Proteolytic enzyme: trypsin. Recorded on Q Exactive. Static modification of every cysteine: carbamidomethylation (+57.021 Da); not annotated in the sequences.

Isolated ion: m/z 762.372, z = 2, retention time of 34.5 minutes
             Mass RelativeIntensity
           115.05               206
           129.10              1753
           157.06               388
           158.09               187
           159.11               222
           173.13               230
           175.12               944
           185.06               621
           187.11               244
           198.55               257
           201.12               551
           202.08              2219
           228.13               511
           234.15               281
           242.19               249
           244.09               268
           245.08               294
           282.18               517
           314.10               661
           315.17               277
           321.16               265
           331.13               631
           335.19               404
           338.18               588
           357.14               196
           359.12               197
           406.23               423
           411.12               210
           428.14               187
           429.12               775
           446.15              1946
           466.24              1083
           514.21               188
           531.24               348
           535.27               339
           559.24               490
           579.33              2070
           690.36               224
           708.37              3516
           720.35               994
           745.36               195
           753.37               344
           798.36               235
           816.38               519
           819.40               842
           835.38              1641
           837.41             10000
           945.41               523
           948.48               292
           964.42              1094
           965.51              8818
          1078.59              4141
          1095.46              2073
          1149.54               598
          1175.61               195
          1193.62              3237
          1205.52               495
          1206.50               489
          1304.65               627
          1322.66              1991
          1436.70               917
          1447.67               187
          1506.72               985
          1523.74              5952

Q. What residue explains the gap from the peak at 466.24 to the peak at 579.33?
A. Here the gap is 113.09, a match for leucine or isoleucine (L/I) with its residue mass of 113.08.

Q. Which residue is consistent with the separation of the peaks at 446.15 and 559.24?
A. The distance between the peaks is 113.09, which fits the residue mass of leucine or isoleucine (L/I), 113.08.

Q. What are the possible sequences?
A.
  SNEDLKEEIQYR, probability 0.99

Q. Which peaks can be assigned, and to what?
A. y1+ (175.12), y2+ (338.18), y3+ (466.24), y4+ (579.33), y5+ (708.37), y6+ (837.41), y7+ (965.51), y8+ (1078.59), y9+ (1193.62), y10+ (1322.66), y11+ (1436.70), b2+ (202.08), b3+ (331.13), b4+ (446.15), b5+ (559.24), b7+ (816.38), b8+ (945.41), y1-NH3+ (158.09), y2-NH3+ (321.16), y5-H2O+ (690.36), y6-H2O+ (819.40), y7-NH3+ (948.48), y9-H2O+ (1175.61), y10-H2O+ (1304.65), b2-NH3+ (185.06), b3-NH3+ (314.10), b4-H2O+ (428.14), b4-NH3+ (429.12), b7-H2O+ (798.36), a5+ (531.24), prec-H2O++ (753.37), prec+ (1523.74), int LK (242.19), int NE (244.09), int ED (245.08), int NED (359.12)

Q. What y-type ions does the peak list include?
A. y1, y2, y3, y4, y5, y6, y7, y8, y9, y10 and y11.

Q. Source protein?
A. Uncharacterized protein (FUT82_10420, A0A0B7GTD6, Treponema phagedenis), residues 92 to 103.

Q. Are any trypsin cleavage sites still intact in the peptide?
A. 1 found, after K6.

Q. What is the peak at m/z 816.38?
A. m/z 816.38, ion b7+, the first 7 residues (SNEDLKE), charge 1+.